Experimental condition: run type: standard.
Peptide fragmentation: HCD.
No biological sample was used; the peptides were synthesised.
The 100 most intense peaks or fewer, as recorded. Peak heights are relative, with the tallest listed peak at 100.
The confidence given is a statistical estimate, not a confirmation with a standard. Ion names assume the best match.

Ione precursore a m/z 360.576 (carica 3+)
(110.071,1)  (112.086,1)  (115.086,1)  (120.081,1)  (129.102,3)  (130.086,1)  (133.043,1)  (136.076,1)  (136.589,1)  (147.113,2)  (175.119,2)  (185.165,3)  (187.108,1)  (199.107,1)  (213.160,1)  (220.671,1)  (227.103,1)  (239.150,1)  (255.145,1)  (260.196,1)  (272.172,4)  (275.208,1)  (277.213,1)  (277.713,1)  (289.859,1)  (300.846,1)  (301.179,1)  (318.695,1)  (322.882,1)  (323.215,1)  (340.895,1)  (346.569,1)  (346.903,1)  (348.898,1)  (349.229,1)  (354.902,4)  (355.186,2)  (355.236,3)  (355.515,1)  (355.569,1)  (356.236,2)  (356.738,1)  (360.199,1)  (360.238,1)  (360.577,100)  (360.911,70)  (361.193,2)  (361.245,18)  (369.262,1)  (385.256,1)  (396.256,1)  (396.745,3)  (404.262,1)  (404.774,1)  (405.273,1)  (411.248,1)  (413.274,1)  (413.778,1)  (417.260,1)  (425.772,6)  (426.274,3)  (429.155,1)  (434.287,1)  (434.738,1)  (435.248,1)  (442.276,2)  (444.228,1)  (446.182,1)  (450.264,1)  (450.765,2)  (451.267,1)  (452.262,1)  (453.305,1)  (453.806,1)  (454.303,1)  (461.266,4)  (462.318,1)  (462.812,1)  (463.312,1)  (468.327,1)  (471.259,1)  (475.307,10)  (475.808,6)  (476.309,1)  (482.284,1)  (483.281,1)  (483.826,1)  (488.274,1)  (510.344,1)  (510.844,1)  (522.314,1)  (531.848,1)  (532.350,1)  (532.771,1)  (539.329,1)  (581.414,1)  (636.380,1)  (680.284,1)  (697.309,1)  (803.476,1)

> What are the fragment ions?
175.12: y1+ +R, 272.17: y2+ +P, 136.59: y2++, 434.29: y7++, 289.86: y7+++, 483.83: y8++ +V, 322.88: y8+++, 213.16: b2+ +LV, 369.26: b3+ +R, 468.33: b4+ +V, 581.41: b5+ +L, 404.77: b7++ +AR, 453.31: b8++ +P, 255.15: y2-NH3+, 411.25: y3-NH3+, 482.28: y4-NH3+, 425.77: y7-NH3++, 475.31: y8-NH3++, 185.17: a2+, 354.90: precursor-NH3+++, 360.58: precursor+++, 112.09: imm R-NH3, 323.22: y8+++ M+1, 355.24: precursor-NH3+++ M+1, 355.57: precursor-NH3+++ M+2, 360.91: precursor+++ M+1, 361.25: precursor+++ M+2, 405.27: b7++ M+1, 426.27: y7-NH3++ M+1, 475.81: y8-NH3++ M+1, 476.31: y8-NH3++ M+2

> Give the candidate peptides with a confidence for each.
LVRVLARPR [high, 99%]